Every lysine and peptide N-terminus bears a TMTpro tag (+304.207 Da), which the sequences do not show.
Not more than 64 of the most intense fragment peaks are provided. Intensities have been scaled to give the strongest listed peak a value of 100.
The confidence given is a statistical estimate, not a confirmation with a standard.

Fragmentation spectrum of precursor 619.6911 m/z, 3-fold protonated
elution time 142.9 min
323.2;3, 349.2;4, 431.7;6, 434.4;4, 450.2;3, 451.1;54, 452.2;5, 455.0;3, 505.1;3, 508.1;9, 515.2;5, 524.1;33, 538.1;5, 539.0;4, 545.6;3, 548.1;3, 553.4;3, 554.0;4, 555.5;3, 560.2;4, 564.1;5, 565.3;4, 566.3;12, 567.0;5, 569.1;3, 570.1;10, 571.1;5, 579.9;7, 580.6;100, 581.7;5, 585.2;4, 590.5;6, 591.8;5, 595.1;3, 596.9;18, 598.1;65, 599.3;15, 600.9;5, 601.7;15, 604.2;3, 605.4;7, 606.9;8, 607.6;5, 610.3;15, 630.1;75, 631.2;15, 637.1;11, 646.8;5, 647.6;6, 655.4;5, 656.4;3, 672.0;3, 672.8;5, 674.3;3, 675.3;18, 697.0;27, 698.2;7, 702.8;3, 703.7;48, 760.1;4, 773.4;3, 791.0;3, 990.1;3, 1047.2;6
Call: EDLEAQGIVFK (99%)
Modified residues: only the fixed ones
Formula: C72[13C]14H139N15[15N]4O25
Monoisotopic mass: 1856.0541 Da
Precursor mass error: -1.4 ppm
Intensity explained: 56%
Bond coverage: 5 of 10
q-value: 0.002
Labelled peaks: 580.6 -> b8^2 | 630.1 -> b9^2 | 598.1 -> y2 or y8^2 | 451.1 -> y1 | 703.7 -> b10^2 | 524.1 -> b7^2 | 697.0 -> y3 | 1047.2 -> b7 | 452.2 -> y1 isotope | 791.0 -> b4

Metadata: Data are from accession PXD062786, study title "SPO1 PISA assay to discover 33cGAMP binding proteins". Species sampled: Bacillus phage SPO1. Experimental condition: material: phage-infected cell lysate; extract: soluble protein after heat treatment (PISA); multiplexed conditions: buffer control, 3′3′-cGAMP 200 µM, 3′3′-cGG 200 µM; heat gradient 48–58 °C. Proteolysis was carried out with trypsin. The instrument in this experiment was Orbitrap Eclipse; ions were fragmented by CID. Fragment tolerance: 0.5 m/z.